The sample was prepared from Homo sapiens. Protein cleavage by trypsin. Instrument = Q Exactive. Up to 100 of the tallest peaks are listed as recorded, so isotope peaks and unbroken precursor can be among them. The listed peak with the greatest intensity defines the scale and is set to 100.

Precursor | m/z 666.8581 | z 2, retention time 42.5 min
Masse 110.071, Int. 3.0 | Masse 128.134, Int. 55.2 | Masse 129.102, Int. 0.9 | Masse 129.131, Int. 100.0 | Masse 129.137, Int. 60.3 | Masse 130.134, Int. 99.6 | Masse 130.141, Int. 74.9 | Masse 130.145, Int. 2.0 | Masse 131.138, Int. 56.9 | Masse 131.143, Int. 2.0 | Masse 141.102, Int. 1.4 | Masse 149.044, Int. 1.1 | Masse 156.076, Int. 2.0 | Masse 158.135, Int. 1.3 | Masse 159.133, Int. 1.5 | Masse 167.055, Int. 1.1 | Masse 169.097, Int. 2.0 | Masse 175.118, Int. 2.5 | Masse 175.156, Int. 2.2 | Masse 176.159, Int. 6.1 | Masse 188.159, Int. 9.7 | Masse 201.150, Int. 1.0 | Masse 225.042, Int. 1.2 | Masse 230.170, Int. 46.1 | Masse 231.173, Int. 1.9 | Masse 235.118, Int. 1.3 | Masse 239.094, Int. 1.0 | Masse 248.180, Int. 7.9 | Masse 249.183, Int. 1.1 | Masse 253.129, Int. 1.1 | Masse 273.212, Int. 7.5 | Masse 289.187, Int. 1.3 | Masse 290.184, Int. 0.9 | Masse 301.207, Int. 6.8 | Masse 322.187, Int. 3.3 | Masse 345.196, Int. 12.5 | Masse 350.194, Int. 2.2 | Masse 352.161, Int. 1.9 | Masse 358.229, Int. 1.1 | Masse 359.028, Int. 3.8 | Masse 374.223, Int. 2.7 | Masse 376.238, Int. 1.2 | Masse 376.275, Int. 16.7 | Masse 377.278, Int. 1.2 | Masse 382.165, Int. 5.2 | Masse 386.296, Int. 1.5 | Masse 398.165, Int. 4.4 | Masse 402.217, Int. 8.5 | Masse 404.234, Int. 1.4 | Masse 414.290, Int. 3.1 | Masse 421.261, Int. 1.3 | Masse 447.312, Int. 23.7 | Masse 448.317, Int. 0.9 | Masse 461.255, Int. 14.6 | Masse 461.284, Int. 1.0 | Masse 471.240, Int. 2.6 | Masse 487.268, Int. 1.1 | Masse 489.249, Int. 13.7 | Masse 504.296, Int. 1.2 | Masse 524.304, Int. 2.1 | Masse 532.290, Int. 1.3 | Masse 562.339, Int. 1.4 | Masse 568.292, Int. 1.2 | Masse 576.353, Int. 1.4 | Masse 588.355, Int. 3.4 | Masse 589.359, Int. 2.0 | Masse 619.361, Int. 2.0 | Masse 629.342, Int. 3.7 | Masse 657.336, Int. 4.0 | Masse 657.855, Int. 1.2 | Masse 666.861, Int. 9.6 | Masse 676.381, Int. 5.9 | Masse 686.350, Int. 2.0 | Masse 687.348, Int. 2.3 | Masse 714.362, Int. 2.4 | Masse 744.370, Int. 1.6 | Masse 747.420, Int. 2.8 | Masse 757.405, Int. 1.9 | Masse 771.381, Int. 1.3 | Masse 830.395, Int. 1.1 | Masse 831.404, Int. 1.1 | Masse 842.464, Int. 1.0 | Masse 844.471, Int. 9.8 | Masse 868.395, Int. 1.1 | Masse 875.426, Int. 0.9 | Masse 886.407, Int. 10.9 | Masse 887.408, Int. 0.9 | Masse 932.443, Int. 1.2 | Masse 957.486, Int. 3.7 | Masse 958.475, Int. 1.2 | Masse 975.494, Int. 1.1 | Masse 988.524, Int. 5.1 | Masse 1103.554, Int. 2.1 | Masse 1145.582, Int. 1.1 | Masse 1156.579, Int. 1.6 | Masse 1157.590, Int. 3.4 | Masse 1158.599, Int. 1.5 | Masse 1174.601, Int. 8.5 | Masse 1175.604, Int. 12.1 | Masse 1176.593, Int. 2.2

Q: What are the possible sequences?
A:
  (+229.16)-N(+0.98)GSPAGGDAK(+229.16) | 90%

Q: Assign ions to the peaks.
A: 376.275 is y1, 447.312 is y2, 562.339 is y3, 619.361 is y4, 676.381 is y5, 747.420 is y6, 844.471 is y7, 988.524 is y9, 345.196 is b1, 402.217 is b2, 489.249 is b3, 657.336 is b5, 714.362 is b6, 771.381 is b7, 886.407 is b8, 471.240 is b3-H2O, 568.292 is b4-H2O, 868.395 is b8-H2O, 374.223 is a2, 461.255 is a3, 629.342 is a5, 657.855 is precursor-H2O^2, 666.861 is precursor^2, 398.165 is PAGGD internal, 230.170 is cleaved tag, 128.134 is reporter, 129.131 is reporter, 129.137 is reporter, 130.134 is reporter, 130.141 is reporter, 130.145 is reporter, 131.138 is reporter, 131.143 is reporter, 231.173 is cleaved tag 13C, 377.278 is y1 13C, 448.317 is y2 13C, 887.408 is b8 13C

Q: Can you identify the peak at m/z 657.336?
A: Identity of m/z 657.336: b5 - the first 5 residues (NGSPA), charge 1+.

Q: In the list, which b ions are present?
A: b1, b2, b3, b5, b6, b7 and b8.